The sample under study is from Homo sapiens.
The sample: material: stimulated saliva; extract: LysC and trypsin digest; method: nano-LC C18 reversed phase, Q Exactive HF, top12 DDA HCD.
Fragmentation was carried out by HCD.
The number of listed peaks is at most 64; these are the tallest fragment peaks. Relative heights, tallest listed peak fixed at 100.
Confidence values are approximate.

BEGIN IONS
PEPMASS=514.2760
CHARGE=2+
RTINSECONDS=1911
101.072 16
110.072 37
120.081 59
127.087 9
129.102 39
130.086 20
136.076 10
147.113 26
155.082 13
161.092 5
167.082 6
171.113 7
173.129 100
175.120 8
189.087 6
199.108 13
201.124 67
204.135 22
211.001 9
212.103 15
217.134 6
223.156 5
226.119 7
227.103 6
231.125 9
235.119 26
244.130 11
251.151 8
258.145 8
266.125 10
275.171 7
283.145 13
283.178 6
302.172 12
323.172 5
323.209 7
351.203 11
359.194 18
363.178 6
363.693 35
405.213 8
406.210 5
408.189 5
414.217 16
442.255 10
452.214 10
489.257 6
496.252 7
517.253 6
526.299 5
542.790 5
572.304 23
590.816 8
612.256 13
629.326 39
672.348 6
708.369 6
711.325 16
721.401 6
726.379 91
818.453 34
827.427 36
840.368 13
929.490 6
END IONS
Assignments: 147.113 = y1 +K; 275.171 = y2 +Q; 572.304 = y5 +PAQ(+0.98); 629.326 = y6 +G; 726.379 = y7 +P; 363.693 = y7(2+); 827.427 = y8 +T; 414.217 = y8(2+); 201.124 = b2 +TV; 302.172 = b3 +T; 129.102 = y1-H2O; 130.086 = y1-NH3; 258.145 = y2-NH3; 405.213 = y8-H2O(2+); 173.129 = a2; 127.087 = internal-PG-CO; 155.082 = internal-PG; 171.113 = internal-TP-CO; 199.108 = internal-TP; 226.119 = internal-GPA; 323.172 = internal-PGPA; 452.214 = internal-PGPAQ(+0.98); 101.072 = imm(Q)
Top hit: TVTPGPAQ(+0.98)QK
Confidence: highly likely
Also possible: TVTPGPAQQ(+0.98)K - less likely
Localization is not certain.
Error: +2.8 ppm | Protein: Small proline-rich protein 3 (SPRR3, Q9UBC9) | Position in protein: 156-165 | Precursor neutral mass: 1026.537 Da | Order not fixed by the main ion series: T1-V2, P6-Q8
Further peaks fit a co-eluting peptide: FPNPHQPPKHPDK (3+), giving 359.194 = y3; 496.252 = y4; 721.401 = y6; 818.453 = y7